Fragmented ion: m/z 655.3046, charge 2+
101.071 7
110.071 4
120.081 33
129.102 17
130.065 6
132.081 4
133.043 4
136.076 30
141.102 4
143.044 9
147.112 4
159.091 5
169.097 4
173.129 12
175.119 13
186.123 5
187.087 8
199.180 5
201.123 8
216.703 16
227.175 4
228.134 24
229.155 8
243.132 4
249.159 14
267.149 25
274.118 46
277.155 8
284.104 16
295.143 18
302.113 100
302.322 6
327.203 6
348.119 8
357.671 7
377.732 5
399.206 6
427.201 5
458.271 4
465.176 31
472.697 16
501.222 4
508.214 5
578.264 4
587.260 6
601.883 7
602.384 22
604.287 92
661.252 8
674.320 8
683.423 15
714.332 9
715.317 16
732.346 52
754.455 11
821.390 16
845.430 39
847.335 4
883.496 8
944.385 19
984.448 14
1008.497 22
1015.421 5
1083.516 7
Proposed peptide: DWYIQPTC[Carbamidomethyl]AR
Reliability: very high, 99%
Other candidates: n/a
Mods: carbamidomethylation on C8
Molecular formula: C58H84N16O17S
Bond coverage: 5 of 9
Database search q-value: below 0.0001
From protein: ADP-ribosylation factor (QR46_4134, A0A132NP56)
Location: 154-163
Species: Giardia duodenalis
Precursor neutral mass: 1308.595 Da
Peaks accounted for: 302.113 b2; 604.287 y5; 732.346 y6; 274.118 a2; 845.430 y7; 465.176 b3; 136.076 imm Y; 1008.497 y8; 715.317 y6-NH3; 284.104 b2-H2O; 249.159 int. YI-CO; 175.119 y1; 714.332 y6-H2O; 277.155 int. YI; 101.071 imm Q; 357.671 y6-H2O^2; 587.260 y5-NH3; 159.091 imm W; 133.043 imm C(cam); 578.264 b4
Looks chimeric with: INVYFNEAAGGR (2+), giving 228.134 b2; 327.203 b3; 674.320 y7; 821.390 y8; 984.448 y9; 1083.516 y10

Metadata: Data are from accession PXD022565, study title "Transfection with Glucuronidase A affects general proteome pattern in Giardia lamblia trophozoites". Source organism: Giardia duodenalis assemblage B. The sample: strain: WBC6; material: trophozoites; genotype: wild type (untransfected); medium: modified TYI-S-33. Proteins were proteolysed with trypsin. Peptides were fragmented with HCD and the spectra were recorded on Q Exactive HF.